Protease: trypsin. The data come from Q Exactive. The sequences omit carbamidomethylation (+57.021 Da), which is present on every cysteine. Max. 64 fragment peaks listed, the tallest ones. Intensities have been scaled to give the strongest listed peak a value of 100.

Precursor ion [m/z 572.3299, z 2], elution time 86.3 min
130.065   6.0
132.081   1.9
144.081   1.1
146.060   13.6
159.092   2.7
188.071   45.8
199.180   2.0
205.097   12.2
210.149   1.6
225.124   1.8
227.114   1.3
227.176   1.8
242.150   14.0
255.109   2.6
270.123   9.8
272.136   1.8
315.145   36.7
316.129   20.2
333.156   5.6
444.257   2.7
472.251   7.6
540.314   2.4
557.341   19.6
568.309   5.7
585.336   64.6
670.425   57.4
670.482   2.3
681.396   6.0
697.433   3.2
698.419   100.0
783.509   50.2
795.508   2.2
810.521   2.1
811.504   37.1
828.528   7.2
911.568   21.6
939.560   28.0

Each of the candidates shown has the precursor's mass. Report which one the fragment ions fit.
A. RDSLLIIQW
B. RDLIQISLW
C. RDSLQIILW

A fits best. b and y ions that find a matching peak: 8 for A, 3 for B and 4 for C.

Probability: 99%
Peak annotations: 159.092: immonium W, 199.180: internal-LL-CO, 205.097: y1+, 227.176: internal-LL, 242.150: internal-IQ, 255.109: b2-NH3+, 272.136: b2+, 315.145: y2-H2O+, 316.129: y2-NH3+, 333.156: y2+, 444.257: a4+, 472.251: b4+, 557.341: a5+, 568.309: b5-NH3+, 585.336: b5+, 670.425: a6+, 681.396: b6-NH3+, 698.419: b6+, 783.509: a7+, 811.504: b7+, 911.568: a8+, 939.560: b8+